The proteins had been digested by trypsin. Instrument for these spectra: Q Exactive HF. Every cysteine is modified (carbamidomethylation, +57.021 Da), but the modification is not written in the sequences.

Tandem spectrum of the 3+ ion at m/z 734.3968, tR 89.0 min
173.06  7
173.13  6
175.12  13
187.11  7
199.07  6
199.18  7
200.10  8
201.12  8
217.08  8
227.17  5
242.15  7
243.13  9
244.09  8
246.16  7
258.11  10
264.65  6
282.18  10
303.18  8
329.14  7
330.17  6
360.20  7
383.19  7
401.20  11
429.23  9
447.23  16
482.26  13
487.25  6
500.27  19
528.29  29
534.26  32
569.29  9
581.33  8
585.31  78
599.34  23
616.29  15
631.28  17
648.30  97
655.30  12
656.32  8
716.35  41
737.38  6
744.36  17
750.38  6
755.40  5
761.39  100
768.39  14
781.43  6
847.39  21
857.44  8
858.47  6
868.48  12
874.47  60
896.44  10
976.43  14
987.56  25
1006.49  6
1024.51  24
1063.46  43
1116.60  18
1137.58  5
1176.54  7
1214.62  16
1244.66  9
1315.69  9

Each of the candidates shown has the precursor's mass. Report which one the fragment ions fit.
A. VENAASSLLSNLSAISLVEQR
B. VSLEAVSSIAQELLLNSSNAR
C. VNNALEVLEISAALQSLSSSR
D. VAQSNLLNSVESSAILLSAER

Which one? B, VSLEAVSSIAQELLLNSSNAR.

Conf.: secure
Matched peaks: 761.39 -> y7+; 648.30 -> y6+; 874.47 -> y8+; 534.26 -> y5+; 987.56 -> y9+; 599.34 -> b6+; 500.27 -> b5+; 1116.60 -> y10+; 631.28 -> y6-NH3+; 744.36 -> y7-NH3+; 1214.62 -> b12+; 447.23 -> y4+; 175.12 -> y1+; 482.26 -> b5-H2O+; 868.48 -> b9-H2O+; 282.18 -> b3-H2O+; 258.11 -> int. QE; 1244.66 -> y11+; 429.23 -> b4+; 1315.69 -> y12+; 243.13 -> int. LE; 200.10 -> int. AQ; 857.44 -> y8-NH3+; 581.33 -> b6-H2O+; 201.12 -> int. SL; 246.16 -> y2+; 329.14 -> int. AQE; 360.20 -> y3+; 187.11 -> b2+; 199.18 -> int. LL-CO; 330.17 -> int. SLE; 173.13 -> int. SL-CO; 755.40 -> b8-H2O+; 227.17 -> int. LL
Probable second peptide in the scan: DGAGPSGLLQQISEMMGPQGAR, 3+, precursor 734.02. Ions: 173.06 -> b2+; 244.09 -> b3+; 303.18 -> y3+; 528.29 -> y5+; 585.31 -> y6+; 655.30 -> b8+; 716.35 -> y7+; 768.39 -> b9+; 847.39 -> y8+; 896.44 -> b10+; 976.43 -> y9+; 1024.51 -> b11+; 1063.46 -> y10+; 1176.54 -> y11+